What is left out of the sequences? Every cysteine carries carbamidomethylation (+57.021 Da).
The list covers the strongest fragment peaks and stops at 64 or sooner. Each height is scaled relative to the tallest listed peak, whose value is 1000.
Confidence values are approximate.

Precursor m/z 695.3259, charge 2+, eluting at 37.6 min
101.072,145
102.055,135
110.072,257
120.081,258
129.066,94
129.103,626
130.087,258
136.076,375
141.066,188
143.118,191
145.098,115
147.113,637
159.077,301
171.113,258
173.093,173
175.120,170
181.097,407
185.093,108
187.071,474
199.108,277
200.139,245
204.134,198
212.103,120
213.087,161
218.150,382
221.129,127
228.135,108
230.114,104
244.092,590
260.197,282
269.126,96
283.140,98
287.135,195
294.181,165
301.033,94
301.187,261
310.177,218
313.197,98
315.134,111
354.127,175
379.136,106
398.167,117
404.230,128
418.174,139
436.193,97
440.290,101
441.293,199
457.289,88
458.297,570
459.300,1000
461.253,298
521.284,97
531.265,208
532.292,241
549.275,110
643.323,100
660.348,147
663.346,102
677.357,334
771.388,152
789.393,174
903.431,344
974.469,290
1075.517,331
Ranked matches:
  GEGATANEQAGWAK [secure]
PTMs: none; Formula: C58H88N18O22; Theoretical neutral mass: 1388.6321 Da; Cleavages seen: 12 of 13; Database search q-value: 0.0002; From protein: Kinesin light chain (klc-2, P46822); Location: 433-446; Taxon: Caenorhabditis elegans; Order not fixed by the main ion series: G1-E2
Annotated peaks:
immonium Q	101.07
immonium E	102.06
y1-H2O	129.10
y1-NH3	130.09
y1	147.11
a2	159.08
b2	187.07
y2-H2O	200.14
int(GAT-H2O)	212.10
y2	218.15
int(GAT)	230.11
b3	244.09
a4	287.14
b4	315.13
b5-H2O	398.17
y3	404.23
y4	461.25
y5	532.29
y6-NH3	643.32
y6	660.35
y7	789.39
y8	903.43
y9	974.47
y10	1075.52

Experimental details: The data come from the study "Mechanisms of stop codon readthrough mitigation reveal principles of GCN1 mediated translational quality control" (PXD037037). Species listed for the study: Caenorhabditis elegans and Homo sapiens. enzyme=trypsin. Setup: Q Exactive HF, HCD.